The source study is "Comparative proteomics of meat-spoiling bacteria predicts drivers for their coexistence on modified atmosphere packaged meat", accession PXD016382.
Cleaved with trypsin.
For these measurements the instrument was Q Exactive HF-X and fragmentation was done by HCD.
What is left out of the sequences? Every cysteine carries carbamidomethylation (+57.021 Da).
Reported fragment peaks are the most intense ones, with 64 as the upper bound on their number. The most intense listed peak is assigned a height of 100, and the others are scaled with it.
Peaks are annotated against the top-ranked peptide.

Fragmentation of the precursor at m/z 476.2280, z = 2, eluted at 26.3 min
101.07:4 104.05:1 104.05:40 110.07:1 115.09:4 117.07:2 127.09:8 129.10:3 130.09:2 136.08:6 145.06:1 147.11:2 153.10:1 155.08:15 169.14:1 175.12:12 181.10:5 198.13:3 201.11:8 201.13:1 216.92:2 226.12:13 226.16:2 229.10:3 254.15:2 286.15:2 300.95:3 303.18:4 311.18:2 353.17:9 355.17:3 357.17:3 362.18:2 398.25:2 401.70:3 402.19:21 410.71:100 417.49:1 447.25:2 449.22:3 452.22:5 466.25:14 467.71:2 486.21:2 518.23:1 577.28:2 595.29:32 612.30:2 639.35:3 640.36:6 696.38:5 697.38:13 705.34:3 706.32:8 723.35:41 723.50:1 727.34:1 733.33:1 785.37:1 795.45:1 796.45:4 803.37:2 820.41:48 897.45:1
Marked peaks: 175.12 = y1 +R; 303.18 = y2 +Q; 466.25 = y3 +Y; 595.29 = y4 +E; 723.35 = y5 +Q; 362.18 = y5++; 820.41 = y6 +P; 410.71 = y6++; 229.10 = b2 +MP; 357.17 = b3 +Q; 486.21 = b4 +E; 286.15 = y2-NH3; 449.22 = y3-NH3; 577.28 = y4-H2O; 705.34 = y5-H2O; 706.32 = y5-NH3; 353.17 = y5-H2O++; 803.37 = y6-NH3; 401.70 = y6-H2O++; 402.19 = y6-NH3++; 201.11 = a2; 467.71 = p-NH3++; 198.13 = int PQ-CO; 226.12 = int PQ; 355.17 = int PQE; 518.23 = int PQEY; 101.07 = imm Q; 104.05 = imm M; 136.08 = imm Y
Putative IDs:
  MPQEYQR	near certain, 99%
PTMs: none; Theoretical neutral mass: 950.4280 Da; Precursor mass error: +14.1 ppm; Matched intensity: 78%; Backbone bonds with an ion: 6 of 6; Protein: Universal stress protein (RAK27_17375, A0AAW9K0Q5); Residues whose order the peaks leave open: none